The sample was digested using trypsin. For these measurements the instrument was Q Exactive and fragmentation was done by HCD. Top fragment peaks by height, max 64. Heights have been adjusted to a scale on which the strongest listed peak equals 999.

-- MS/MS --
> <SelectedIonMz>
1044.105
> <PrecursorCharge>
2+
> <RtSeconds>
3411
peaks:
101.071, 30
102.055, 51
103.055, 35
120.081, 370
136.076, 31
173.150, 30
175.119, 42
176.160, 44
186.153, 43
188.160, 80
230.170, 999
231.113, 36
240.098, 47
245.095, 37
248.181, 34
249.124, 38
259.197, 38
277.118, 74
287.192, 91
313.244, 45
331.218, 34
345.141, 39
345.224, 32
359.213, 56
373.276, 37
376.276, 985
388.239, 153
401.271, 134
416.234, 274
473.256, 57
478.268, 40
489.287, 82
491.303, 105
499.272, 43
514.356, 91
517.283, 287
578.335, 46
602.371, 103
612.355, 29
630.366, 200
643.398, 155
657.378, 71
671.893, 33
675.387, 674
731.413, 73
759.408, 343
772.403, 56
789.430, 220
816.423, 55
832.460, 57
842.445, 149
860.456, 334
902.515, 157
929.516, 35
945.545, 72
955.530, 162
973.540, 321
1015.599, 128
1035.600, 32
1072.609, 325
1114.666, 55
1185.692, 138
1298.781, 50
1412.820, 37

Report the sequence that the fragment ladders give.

Converting the precursor at m/z 1044.105 (2+) to neutral mass gives 2086.195 Da.

y series | from C-terminus | start H2O + H+ (19.018):
y1 376.276: +357.258 = K(+229.16)
y2 491.303: +115.027 = D
y3 578.335: +87.032 = S
y4 675.387: +97.052 = P
y5 789.430: +114.043 = N
y6 902.515: +113.085 = L/I
y7 1015.599: +113.084 = L/I
y8 1114.666: +99.067 = V
Final y -> MH+: 972.54 = a gap, left open

b ions, from the N-terminus, starting at a proton (1.007):
b1 287.192: +286.185 = G with the terminal +229.16
b2 416.234: +129.042 = E
b3 517.283: +101.049 = T
b4 630.366: +113.083 = L/I
b5 759.408: +129.042 = E
b6 860.456: +101.048 = T
b7 973.540: +113.084 = L/I
b8 1072.609: +99.069 = V
b9 1185.692: +113.083 = L/I
b10 1298.781: +113.089 = L/I
b11 1412.820: +114.039 = N

So the match is (+229.16)-GETLETLVLLNPSDK(+229.16), and its mass works out to 2086.193 Da. The steps do not tell L from I, so the letters chosen there are not shown by the ladders.

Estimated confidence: very strong, 99%
Fragment matches: imm E 102.055, intact tag 230.170, a1 259.197, b1 287.192, y1 376.276, a2 388.239, b2 416.234, a3 489.287, y2 491.303, b3-H2O 499.272, b3 517.283, y3 578.335, a4 602.371, b4-H2O 612.355, b4 630.366, y4-H2O 657.378, y4 675.387, a5 731.413, b5 759.408, y5-NH3 772.403, y5 789.430, a6 832.460, b6-H2O 842.445, b6 860.456, y6 902.515, a7 945.545, b7-H2O 955.530, b7 973.540, y7 1015.599, prec-NH3++ 1035.600, b8 1072.609, y8 1114.666, b9 1185.692, b10 1298.781, b11 1412.820